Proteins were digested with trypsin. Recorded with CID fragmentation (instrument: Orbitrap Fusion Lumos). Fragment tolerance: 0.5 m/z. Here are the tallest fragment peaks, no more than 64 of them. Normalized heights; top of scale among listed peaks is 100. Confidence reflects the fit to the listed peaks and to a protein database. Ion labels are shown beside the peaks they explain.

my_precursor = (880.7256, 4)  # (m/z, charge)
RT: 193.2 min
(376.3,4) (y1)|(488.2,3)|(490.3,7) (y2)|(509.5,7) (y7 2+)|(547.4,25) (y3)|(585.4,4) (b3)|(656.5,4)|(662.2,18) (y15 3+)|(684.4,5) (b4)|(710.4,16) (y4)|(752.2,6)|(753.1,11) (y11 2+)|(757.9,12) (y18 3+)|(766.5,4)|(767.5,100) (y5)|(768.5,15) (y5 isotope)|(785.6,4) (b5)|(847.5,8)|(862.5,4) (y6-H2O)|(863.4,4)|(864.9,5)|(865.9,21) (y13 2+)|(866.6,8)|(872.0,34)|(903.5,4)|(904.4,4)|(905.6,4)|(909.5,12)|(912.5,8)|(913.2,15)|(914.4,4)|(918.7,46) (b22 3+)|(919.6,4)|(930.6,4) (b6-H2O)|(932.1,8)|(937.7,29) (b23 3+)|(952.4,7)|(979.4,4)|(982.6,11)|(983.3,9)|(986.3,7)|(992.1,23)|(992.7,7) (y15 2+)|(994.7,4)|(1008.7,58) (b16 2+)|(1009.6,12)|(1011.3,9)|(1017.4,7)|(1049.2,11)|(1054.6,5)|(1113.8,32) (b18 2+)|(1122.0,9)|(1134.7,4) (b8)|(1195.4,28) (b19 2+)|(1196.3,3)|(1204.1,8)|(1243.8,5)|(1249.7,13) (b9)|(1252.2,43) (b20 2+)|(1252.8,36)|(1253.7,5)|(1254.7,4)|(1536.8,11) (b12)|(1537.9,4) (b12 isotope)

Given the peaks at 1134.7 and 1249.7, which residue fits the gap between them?
For a gap of 115.0, the match is aspartate (D), with residue mass 115.0.

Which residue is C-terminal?
K (lysine).

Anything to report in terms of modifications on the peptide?
The answer is yes: a TMT 6/10/11-plex tag on the N-terminus and a TMT 6/10/11-plex tag on K27.

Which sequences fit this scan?
(tmt)-ELLVTYGEDTADRPLLPIYNHLGYGNK(tmt)
P(correct): 0.99

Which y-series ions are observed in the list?
y1, y2, y3, y4, y5, y7, y11, y13, y15 and y18.

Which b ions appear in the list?
b3, b4, b5, b8, b9, b12, b16, b18, b19, b20, b22 and b23.